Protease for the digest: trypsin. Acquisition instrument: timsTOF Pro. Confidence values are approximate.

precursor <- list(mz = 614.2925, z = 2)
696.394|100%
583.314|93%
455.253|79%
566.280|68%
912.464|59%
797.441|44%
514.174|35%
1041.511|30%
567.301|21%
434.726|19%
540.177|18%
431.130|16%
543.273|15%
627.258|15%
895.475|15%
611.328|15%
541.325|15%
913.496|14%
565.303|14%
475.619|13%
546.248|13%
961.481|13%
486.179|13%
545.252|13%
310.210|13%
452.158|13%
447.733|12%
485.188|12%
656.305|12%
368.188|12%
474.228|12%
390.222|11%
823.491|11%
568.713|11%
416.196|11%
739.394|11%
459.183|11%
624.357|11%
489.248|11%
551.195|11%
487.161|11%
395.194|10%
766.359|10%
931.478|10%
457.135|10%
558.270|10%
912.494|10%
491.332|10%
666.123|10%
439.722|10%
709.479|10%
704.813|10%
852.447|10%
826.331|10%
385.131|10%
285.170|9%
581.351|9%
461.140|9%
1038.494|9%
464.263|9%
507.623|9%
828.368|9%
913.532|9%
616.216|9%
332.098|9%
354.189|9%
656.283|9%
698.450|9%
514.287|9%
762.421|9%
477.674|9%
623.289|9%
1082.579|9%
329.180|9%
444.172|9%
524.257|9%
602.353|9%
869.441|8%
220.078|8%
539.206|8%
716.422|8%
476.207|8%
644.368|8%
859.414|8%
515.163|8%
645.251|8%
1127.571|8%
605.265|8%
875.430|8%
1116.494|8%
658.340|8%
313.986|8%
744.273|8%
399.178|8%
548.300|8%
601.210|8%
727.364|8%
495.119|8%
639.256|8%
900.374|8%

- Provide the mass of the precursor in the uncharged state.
  First m/z − 1.00728, then × 2: 1226.570 Da.

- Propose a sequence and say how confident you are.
  DAEDTLQSLVH
Reliability: 99%

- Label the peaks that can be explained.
  455.253	y4
583.314	y5
696.394	y6
797.441	y7
912.464	y8
1041.511	y9
431.130	b4
565.303	y5-H2O
566.280	y5-NH3
390.222	y7-H2O²⁺
447.733	y8-H2O²⁺
514.174	b5-H2O
627.258	b6-H2O
329.180	internal LQS

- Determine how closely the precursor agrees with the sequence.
  We calculate m/z 614.2962, so the error is -6.1 ppm.

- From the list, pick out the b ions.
  b4.

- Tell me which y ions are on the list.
  y4, y5, y6, y7, y8 and y9.